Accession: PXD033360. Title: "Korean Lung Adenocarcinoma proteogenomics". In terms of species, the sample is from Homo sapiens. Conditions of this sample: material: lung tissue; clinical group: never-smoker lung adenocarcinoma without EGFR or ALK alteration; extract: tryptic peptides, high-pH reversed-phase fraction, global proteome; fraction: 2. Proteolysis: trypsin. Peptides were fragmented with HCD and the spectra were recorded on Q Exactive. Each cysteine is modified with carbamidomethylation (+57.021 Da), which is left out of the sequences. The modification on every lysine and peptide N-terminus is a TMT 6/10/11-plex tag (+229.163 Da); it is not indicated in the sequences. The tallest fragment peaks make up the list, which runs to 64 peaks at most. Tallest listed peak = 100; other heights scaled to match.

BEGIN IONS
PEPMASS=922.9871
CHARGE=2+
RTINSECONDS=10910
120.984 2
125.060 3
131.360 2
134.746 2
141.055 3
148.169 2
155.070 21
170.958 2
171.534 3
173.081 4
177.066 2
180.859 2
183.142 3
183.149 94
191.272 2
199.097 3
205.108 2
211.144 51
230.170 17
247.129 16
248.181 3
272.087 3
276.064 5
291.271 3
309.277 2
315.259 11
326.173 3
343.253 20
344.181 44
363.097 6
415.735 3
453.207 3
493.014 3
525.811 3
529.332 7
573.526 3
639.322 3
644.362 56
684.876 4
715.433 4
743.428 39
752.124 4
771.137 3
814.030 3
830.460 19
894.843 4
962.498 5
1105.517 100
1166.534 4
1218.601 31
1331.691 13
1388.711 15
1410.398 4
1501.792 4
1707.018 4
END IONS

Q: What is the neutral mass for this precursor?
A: First m/z − 1.00728, then × 2: 1843.960 Da.

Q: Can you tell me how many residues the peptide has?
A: Residue count: 14.

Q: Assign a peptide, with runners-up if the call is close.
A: LWDVSCDLLGLPID
Certainty: high, 99%

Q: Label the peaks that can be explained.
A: 183.15: int LP-28, 211.14: int LP, 230.17: intact tag, 247.13: y2, 276.06: int CD, 315.26: a1, 326.17: y3-18, 343.25: b1, 344.18: y3, 363.10: int SCD, 529.33: b2, 644.36: b3, 715.43: a4, 743.43: b4, 830.46: b5, 1105.52: b7, 1218.60: b8, 1331.69: b9, 1388.71: b10, 1501.79: b11

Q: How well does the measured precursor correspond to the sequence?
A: Expected m/z 922.9869; deviation +0.2 ppm.